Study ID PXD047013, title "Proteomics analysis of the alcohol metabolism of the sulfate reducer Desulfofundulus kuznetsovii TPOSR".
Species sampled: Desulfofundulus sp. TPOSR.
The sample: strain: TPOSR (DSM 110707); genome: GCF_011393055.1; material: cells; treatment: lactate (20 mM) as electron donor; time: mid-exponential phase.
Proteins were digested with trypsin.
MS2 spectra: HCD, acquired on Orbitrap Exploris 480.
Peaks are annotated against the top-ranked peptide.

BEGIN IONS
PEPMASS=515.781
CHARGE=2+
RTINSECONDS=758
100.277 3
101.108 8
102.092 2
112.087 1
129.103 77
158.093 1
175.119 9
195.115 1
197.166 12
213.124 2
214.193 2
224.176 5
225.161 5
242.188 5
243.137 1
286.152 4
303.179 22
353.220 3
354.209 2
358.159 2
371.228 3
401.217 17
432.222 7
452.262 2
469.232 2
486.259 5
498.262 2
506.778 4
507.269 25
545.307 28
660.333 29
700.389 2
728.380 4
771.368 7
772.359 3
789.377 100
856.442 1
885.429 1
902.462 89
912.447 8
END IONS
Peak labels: 789.38 y6, 902.46 y7, 660.33 y5, 545.31 y4, 507.27 precursor-NH3++, 303.18 y2, 175.12 y1, 101.11 a1, 771.37 y6-H2O, 432.22 y3, 242.19 b2, 486.26 b4, 225.16 b2-NH3, 224.18 b2-H2O, 728.38 b6, 286.15 y2-NH3, 506.78 precursor-H2O++, 353.22 b3-H2O, 371.23 b3, 214.19 a2, 469.23 b4-NH3, 700.39 a6, 885.43 y7-NH3, 112.09 imm R-NH3, 243.14 int. LE, 856.44 b7, 158.09 y1-NH3
Top hit: KLEDLEQR [0.99]
Monoisotopic mass: 1029.5455 Da
Explained intensity: 74%
Bond coverage: 7 of 7
Protein match: Phenylacetate-coenzyme A ligase (SAMN02745219_02953, A0A1M6KRF4)